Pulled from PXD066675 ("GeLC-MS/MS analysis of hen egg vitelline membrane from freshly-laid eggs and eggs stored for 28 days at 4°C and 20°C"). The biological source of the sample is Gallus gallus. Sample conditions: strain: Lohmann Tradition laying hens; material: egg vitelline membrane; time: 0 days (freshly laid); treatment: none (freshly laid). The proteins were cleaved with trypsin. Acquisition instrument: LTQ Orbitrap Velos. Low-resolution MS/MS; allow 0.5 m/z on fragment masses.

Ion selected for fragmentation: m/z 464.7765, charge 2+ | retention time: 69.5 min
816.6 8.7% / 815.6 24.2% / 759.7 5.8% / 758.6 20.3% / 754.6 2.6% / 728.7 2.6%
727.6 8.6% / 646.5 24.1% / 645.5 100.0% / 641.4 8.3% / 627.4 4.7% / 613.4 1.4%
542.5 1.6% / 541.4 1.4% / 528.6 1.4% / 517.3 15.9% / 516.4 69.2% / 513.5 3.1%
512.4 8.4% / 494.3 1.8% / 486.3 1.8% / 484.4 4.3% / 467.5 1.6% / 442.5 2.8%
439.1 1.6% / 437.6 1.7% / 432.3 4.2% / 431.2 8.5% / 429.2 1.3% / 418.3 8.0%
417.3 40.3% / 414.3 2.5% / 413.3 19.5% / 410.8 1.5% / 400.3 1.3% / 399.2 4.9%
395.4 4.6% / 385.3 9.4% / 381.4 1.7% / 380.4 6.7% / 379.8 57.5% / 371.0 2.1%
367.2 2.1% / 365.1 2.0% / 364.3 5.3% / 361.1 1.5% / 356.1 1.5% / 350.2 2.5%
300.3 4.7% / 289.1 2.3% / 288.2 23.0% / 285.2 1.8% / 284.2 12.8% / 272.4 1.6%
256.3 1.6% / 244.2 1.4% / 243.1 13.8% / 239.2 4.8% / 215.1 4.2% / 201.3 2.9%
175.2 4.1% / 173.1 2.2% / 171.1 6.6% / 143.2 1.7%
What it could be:
1. LGIEVELR, probability 99%
Modifications: none
Formula: C41H73N11O13
Precursor error: -0.5 ppm
Matched intensity: 80%
Backbone bonds with an ion: 7 of 7
Stretches of unproven order: none
Peaks accounted for:
171.1	b2
175.2	y1
284.2	b3
288.2	y2
379.8	y6^2
385.3	a4
395.4	b4-18
413.3	b4
414.3	b4 13C
417.3	y3
418.3	y3 13C
484.4	a5
512.4	b5
513.5	b5 13C
516.4	y4
517.3	y4 13C
627.4	y5-18
641.4	b6
645.5	y5
646.5	y5 13C
754.6	b7
758.6	y6
759.7	y6 13C
815.6	y7
816.6	y7 13C